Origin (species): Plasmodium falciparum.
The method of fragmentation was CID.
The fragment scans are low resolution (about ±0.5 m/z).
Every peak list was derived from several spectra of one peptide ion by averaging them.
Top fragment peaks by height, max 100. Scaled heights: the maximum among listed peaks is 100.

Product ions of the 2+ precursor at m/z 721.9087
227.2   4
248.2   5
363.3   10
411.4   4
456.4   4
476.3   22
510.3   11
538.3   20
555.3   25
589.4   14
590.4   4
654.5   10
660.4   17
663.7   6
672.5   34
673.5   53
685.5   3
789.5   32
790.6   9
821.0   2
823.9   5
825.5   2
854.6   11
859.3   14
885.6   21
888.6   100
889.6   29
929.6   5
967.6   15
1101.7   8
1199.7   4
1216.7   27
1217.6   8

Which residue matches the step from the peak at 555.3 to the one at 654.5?
Spacing 99.2 -> valine (V), residue mass 99.1.

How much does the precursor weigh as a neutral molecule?
1441.803 Da; that is (m/z − 1.00728) times 2.

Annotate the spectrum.
248.2: y2, 363.3: y3, 476.3: y4, 589.4: y5, 660.4: y6, 789.5: y7, 888.6: y8, 1101.7: y10, 1216.7: y11, 227.2: b2, 456.4: b4, 555.3: b5, 654.5: b6, 854.6: b8, 967.6: b9, 1199.7: y11-NH3, 538.3: b5-NH3, 590.4: y5 iso1, 790.6: y7 iso1, 889.6: y8 iso1, 1217.6: y11 iso1

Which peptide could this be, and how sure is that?
1) LLDNVVEALLDTK (prob. 0.99)

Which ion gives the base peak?
Peak m/z 888.6 -> y8: the last 8 residues (VEALLDTK), charge 1+.